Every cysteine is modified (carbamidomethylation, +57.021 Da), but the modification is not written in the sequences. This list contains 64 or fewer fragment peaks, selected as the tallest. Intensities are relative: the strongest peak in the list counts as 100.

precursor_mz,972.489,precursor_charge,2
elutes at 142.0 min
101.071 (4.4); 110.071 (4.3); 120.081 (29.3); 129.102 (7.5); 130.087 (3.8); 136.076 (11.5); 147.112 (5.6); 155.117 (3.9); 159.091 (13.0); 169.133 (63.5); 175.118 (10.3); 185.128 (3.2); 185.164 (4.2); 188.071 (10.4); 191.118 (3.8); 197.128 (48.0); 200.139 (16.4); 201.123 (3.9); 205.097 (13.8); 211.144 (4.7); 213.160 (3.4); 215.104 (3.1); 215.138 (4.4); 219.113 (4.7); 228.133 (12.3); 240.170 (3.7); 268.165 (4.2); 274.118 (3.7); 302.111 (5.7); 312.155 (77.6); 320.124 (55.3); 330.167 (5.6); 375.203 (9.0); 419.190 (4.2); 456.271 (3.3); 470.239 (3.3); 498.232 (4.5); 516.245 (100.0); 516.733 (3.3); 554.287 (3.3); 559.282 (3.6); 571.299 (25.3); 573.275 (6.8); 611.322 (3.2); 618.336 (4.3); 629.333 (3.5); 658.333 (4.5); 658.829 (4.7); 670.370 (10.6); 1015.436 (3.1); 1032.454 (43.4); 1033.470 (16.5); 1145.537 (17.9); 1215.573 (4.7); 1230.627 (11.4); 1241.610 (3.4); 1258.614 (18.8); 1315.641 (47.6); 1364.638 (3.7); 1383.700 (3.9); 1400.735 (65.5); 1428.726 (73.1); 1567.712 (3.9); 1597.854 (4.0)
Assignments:
516.245: y4
312.155: internal PVD
1428.726: b12
1400.735: a12
169.133: internal PV-CO
320.124: y2
197.128: internal PV
1315.641: b11
1032.454: b8
571.299: b4
1258.614: b10
1145.537: b9
205.097: y1
159.091: imm. W
1230.627: a10
670.370: b5
573.275: b9^2
302.111: y2-H2O
211.144: internal LP
658.829: b11^2 isotope
658.333: b11^2
498.232: y4-H2O
268.165: internal GLP
419.190: y3
629.333: y5
1241.610: b10-NH3
456.271: b3
516.733: b8^2
611.322: y5-H2O
1015.436: b8-NH3
215.104: internal DV
Plausible peptides:
  RLWDVSCDLLGLPVDW	99%
Modifications: only the fixed ones
Bond coverage: 11 of 15
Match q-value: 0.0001
Precursor neutral mass: 1942.963 Da
Order taken from the database: R1-W3, S6-D8

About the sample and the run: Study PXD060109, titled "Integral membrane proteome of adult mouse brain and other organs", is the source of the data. Taxon: Mus musculus. Recorded for this sample: genotype: wild type; material: forebrain; extract: integral membrane fraction (carbonate-extracted); time: adult. The peptides result from digestion with trypsin.